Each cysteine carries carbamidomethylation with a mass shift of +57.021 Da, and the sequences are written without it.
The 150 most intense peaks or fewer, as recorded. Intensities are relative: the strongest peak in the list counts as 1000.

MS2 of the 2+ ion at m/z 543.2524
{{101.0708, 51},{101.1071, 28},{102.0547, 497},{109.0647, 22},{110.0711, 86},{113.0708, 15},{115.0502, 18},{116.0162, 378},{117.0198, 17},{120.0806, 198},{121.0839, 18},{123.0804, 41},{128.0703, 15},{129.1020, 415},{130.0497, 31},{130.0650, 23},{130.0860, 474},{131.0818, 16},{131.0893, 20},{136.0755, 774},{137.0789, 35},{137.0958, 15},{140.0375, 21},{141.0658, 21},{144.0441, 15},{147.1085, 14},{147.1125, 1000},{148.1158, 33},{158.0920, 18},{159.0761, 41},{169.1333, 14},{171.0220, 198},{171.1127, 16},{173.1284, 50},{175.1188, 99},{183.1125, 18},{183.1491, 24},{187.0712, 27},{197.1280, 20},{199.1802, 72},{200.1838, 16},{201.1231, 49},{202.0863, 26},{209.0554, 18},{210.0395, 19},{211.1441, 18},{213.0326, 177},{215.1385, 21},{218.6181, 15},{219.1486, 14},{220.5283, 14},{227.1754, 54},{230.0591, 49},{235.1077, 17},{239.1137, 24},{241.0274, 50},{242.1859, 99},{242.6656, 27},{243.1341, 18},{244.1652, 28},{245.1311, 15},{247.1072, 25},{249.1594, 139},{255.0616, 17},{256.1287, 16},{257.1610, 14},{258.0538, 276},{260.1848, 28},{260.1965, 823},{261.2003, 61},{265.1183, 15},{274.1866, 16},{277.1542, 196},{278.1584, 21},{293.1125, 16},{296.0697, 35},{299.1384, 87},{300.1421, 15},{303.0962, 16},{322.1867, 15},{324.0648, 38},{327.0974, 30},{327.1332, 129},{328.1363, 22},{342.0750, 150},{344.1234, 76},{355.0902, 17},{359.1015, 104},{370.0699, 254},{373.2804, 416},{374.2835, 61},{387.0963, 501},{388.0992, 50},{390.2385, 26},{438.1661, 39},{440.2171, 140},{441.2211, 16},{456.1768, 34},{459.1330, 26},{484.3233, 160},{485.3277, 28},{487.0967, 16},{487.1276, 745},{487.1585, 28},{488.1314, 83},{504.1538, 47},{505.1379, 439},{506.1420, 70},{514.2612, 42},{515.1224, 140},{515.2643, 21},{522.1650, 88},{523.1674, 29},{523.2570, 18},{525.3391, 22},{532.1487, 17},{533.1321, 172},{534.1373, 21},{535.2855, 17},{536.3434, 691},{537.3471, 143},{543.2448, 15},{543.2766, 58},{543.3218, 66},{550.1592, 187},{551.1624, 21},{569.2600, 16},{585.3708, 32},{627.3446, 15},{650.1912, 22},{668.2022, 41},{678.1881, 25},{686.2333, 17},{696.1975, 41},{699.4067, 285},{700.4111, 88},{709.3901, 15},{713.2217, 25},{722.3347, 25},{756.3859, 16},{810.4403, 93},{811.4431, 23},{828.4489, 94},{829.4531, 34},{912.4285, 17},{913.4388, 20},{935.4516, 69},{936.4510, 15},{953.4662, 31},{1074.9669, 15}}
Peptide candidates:
1) CN[Ammonia-loss]EYYLLK (90%)
Modifications: ammonia loss on N2
Chemical formula: C50H72N10O15S
Theoretical neutral mass: 1084.4899 Da
Error: +0.3 ppm
Matched intensity: 65%
Bonds covered: 6 of 7
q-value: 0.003
Protein match: Coagulation factor XIII B chain (F13b, Q07968)
Protein's organism: Mus musculus
Order taken from the database: C1-N2
Annotation: 101.11: imm(K), 102.05: imm(E), 129.10: y1-H2O, 130.09: y1-NH3, 131.09: y1-NH3 isotope, 136.08: imm(Y), 137.08: imm(Y) isotope, 147.11: y1, 148.12: y1 isotope, 199.18: internal LL-CO, 200.18: internal LL-CO isotope, 227.18: internal LL, 230.06: a2, 241.03: b2-NH3, 242.19: y2-H2O, 249.16: internal YL-CO, 258.05: b2, 260.20: y2, 261.20: y2 isotope, 265.12: internal EY-CO, 277.15: internal YL, 278.16: internal YL isotope, 293.11: internal EY, 299.14: internal YY-CO, 300.14: internal YY-CO isotope, 327.13: internal YY, 328.14: internal YY isotope, 359.10: a3, 370.07: b3-NH3, 373.28: y3, 374.28: y3 isotope, 387.10: b3, 388.10: b3 isotope, 390.24: internal YLL, 438.17: internal EYY-H2O, 440.22: internal YYL, 441.22: internal YYL isotope, 456.18: internal EYY, 522.17: a4, 523.17: a4 isotope, 532.15: b4-H2O, 533.13: b4-NH3, 534.14: b4-NH3 isotope, 536.34: y4, 537.35: y4 isotope, 550.16: b4, 551.16: b4 isotope, 569.26: internal EYYL, 696.20: b5-NH3, 699.41: y5, 700.41: y5 isotope, 713.22: b5, 810.44: y6-H2O, 811.44: y6-H2O isotope, 828.45: y6, 829.45: y6 isotope

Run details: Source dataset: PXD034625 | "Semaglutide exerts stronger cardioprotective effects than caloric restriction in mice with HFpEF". The sample material stems from Mus musculus. Experimental condition: material: blood plasma. Protease: trypsin. Fragmentation type: HCD.